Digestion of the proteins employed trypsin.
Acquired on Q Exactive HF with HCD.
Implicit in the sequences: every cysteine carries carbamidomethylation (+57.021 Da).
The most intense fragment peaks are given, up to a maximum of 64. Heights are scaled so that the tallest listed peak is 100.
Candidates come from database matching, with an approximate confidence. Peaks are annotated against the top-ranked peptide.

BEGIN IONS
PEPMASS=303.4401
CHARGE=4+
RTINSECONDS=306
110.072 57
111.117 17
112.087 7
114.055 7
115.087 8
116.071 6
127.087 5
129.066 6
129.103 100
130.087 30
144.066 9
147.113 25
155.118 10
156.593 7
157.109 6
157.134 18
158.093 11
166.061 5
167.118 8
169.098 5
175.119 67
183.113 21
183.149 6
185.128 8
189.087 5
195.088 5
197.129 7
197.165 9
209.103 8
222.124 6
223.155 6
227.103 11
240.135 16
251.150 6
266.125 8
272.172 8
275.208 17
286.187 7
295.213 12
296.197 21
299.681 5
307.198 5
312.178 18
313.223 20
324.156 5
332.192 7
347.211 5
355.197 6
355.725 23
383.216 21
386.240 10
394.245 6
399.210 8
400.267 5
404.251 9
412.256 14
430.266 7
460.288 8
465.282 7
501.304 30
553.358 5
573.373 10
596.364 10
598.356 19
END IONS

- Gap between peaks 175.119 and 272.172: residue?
  The gap equals 97.053 and corresponds to proline (P), which has a residue mass of 97.053.

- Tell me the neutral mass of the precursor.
  A neutral mass of 1209.731 Da follows from (m/z − 1.00728) × 4.

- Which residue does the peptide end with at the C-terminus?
  Residue: arginine (R).

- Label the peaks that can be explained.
  175.119 -> y1 +R | 272.172 -> y2 +P | 400.267 -> y3 +K | 307.198 -> y5 2+ +GR | 355.725 -> y6 2+ +P | 430.266 -> b4 | 501.304 -> b5 +A | 598.356 -> b6 +P | 299.681 -> b6 2+ | 157.109 -> y1-H2O | 158.093 -> y1-NH3 | 596.364 -> y5-NH3 | 347.211 -> y6-NH3 2+ | 412.256 -> b4-H2O | 404.251 -> prec 3+ | 112.087 -> Imm-R-NH3

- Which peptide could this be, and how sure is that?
  KVTTAPGRKPR
Probability: 0.99
Could also be: n/a

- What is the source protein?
  High mobility group protein HMG-I/HMG-Y (Hmga1, P17095), residues 74 to 84; it is shared, with other genes numbering 1.

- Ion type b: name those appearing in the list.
  b4, b5 and b6.